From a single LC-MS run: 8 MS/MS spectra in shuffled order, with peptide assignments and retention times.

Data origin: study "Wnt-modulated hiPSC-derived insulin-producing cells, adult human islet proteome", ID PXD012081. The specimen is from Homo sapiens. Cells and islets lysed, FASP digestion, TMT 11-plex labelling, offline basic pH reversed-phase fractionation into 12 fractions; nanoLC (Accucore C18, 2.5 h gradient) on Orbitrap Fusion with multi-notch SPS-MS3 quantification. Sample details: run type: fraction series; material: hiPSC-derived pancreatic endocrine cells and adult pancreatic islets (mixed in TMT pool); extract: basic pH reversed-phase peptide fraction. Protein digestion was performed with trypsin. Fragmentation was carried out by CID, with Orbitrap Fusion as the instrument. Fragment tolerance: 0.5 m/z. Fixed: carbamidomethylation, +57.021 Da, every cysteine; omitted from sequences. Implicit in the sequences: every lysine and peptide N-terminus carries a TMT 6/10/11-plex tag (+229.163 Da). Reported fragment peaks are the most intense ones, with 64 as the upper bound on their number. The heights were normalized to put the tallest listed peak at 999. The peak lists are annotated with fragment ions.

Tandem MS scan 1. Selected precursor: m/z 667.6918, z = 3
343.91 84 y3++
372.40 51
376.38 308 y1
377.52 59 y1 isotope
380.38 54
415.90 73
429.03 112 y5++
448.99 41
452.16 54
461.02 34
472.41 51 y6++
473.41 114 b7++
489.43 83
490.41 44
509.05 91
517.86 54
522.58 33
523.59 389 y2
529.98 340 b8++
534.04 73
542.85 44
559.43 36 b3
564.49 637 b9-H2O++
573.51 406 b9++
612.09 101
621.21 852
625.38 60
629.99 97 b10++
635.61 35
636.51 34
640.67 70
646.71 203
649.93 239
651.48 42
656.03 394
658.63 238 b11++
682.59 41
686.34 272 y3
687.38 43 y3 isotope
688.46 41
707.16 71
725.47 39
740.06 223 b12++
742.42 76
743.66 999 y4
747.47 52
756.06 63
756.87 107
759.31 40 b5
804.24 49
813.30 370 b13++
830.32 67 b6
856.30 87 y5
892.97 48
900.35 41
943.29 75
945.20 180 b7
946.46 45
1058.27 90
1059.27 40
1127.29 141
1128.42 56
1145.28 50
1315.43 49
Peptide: TVEEAADLSLGYM(ox)K
Reliability: 0.99
Other possibilities: none in contention
tR = 99.0 min

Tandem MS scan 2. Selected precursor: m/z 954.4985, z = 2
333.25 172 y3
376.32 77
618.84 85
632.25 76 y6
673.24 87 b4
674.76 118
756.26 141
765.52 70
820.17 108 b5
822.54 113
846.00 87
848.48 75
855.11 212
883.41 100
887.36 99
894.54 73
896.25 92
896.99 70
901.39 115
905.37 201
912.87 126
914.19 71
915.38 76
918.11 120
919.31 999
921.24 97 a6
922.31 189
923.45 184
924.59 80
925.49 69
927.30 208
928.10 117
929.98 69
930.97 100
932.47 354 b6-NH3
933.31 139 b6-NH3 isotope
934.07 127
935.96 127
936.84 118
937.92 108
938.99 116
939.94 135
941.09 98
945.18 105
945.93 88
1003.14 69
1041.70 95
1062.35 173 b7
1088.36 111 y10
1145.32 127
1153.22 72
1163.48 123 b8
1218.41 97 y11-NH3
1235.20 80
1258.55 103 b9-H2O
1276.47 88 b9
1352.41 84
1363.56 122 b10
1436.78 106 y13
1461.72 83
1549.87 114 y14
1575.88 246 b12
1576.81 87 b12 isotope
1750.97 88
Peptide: ELSNFELTLSPDGTR
Reliability: 0.98
Other possibilities: none in contention
tR = 132.8 min

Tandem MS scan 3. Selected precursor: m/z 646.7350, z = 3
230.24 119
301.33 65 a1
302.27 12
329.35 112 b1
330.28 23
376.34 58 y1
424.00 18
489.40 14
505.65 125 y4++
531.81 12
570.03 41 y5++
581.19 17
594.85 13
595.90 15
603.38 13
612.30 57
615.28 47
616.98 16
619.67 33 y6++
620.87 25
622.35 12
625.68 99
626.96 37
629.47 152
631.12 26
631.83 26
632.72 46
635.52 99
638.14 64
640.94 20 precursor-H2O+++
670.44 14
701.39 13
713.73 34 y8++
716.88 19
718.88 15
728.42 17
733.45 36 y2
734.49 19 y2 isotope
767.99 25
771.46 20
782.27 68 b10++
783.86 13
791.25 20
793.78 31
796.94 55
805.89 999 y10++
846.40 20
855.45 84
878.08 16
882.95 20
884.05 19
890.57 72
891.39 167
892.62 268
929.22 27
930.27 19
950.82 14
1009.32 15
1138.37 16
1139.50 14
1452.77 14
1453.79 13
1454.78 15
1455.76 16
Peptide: VPSSTVEYLKK
Reliability: 0.99
Other possibilities: none in contention
tR = 78.2 min

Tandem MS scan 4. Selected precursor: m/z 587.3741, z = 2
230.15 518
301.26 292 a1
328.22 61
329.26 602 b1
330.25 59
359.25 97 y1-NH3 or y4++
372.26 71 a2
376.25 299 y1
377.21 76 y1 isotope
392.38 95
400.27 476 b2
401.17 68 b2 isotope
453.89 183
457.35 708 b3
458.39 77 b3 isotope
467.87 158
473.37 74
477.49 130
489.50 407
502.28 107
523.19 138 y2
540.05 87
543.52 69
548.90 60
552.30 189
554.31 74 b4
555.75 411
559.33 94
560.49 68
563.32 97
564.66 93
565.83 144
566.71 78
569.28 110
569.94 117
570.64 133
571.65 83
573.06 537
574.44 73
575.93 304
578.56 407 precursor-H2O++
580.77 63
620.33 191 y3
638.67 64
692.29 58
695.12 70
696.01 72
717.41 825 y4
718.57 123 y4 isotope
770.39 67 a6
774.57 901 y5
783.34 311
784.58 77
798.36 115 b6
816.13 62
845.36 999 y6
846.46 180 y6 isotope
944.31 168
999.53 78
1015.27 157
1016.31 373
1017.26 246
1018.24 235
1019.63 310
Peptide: VAGPPFK
Reliability: 0.99
Other possibilities: none in contention
tR = 57.4 min

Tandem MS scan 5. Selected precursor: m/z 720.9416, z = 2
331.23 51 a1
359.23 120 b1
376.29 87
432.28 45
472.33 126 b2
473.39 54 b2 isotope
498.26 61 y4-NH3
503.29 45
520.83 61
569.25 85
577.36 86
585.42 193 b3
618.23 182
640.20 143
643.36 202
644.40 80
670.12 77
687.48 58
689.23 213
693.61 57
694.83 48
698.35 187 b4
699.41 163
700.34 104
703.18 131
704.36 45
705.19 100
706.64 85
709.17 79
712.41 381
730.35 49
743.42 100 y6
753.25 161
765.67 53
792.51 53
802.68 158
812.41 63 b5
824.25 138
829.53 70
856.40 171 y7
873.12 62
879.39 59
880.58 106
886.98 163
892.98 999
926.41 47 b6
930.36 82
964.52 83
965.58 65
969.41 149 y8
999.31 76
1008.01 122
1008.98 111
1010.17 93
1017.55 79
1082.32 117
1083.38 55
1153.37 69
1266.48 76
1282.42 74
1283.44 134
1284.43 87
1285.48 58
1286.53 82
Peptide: ELLLNNNLLR
Reliability: 0.99
Other possibilities: none in contention
tR = 117.6 min

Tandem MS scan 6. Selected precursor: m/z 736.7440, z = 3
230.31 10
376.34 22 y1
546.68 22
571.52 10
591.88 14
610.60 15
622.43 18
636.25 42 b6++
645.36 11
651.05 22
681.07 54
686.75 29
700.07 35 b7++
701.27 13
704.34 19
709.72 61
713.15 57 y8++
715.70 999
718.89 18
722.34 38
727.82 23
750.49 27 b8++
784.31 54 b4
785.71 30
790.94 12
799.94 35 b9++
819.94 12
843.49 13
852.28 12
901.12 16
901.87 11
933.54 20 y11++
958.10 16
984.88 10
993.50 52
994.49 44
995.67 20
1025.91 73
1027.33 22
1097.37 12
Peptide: LYYDKEQTVSM(ox)K
Reliability: 0.99
Other possibilities: none in contention
tR = 58.4 min

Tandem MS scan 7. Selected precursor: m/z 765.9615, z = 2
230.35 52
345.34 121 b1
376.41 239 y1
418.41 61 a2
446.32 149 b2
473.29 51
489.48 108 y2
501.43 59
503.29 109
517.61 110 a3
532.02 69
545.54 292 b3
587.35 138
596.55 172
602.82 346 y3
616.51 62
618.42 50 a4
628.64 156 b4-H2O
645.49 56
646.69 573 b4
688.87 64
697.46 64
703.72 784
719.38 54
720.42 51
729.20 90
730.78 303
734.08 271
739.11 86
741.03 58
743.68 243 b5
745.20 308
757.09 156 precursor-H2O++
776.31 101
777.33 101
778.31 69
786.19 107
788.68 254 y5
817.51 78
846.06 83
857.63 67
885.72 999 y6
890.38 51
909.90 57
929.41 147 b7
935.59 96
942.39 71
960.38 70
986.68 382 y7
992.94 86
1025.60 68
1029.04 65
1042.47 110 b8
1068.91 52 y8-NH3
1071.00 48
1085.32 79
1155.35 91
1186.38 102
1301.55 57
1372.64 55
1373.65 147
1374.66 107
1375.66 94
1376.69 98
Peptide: DTVTPGELLK
Reliability: 0.99
Other possibilities: none in contention
tR = 86.6 min

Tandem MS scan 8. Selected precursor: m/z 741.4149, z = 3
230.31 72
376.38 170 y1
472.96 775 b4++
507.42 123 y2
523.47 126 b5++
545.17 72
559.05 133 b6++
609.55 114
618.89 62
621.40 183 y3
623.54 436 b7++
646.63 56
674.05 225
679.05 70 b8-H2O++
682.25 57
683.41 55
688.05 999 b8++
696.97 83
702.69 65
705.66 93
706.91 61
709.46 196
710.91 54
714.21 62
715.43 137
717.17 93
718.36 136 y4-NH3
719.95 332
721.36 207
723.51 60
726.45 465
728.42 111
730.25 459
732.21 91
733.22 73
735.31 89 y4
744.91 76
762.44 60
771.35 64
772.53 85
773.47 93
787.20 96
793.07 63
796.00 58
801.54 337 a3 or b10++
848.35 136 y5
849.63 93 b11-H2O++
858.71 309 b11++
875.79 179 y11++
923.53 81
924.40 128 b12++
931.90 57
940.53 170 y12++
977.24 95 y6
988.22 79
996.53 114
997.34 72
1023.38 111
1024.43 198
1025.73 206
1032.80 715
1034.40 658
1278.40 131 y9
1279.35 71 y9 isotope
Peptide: IEKDTAEEINNMK
Reliability: 0.99
Other possibilities: none in contention
tR = 71.5 min